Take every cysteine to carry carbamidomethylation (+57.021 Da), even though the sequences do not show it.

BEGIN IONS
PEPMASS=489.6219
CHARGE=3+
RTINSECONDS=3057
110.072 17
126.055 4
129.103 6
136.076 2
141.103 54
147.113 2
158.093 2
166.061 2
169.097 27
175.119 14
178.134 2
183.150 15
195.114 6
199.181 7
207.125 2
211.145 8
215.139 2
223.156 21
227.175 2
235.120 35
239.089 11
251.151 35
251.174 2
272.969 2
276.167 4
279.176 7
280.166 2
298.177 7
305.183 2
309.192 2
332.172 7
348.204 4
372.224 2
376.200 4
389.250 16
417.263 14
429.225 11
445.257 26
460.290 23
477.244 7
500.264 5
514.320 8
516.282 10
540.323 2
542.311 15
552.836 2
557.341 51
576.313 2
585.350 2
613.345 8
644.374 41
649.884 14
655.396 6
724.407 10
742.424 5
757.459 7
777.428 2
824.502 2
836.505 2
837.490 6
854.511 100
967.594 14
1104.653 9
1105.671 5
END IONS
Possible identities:
1) APPPHLPLSPALTR	almost certain, 99%
Modified residues: none
Chemical formula: C68H111N19O17
Precursor mass error: +2.3 ppm
Matched intensity: 85%
Source protein: Neuronal acetylcholine receptor subunit alpha-4 (CHRNA4, P43681)
Taxon: Homo sapiens
Precursor neutral mass: 1465.844 Da
Residues the ladder does not order: A1-P2
Peaks accounted for:
110.07	immonium H
141.10	a2
158.09	y1-NH3
169.10	b2
175.12	y1
183.15	internal LP-CO
195.11	internal PP
207.13	internal PH-CO
211.15	internal LP
215.14	internal LT
223.16	internal HL-CO
235.12	internal PH
251.15	internal HL
276.17	y2
279.18	y5^2+
280.17	internal PLS-H2O
298.18	internal PLS
332.17	internal PPH
348.20	internal PHL
372.22	y3-NH3
389.25	y3
429.23	internal PPPH
445.26	internal PPHL
460.29	y4
500.26	b5
542.31	internal PPPHL
552.84	y10^2+
557.34	y5
585.35	a6
613.35	b6
644.37	y6
649.88	y12^2+
655.40	internal PPHLPL
757.46	y7
836.51	y8-H2O
837.49	y8-NH3
854.51	y8
967.59	y9
1104.65	y10

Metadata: Sampled organism(s): Homo sapiens. Digestion: trypsin. Fragmentation: HCD.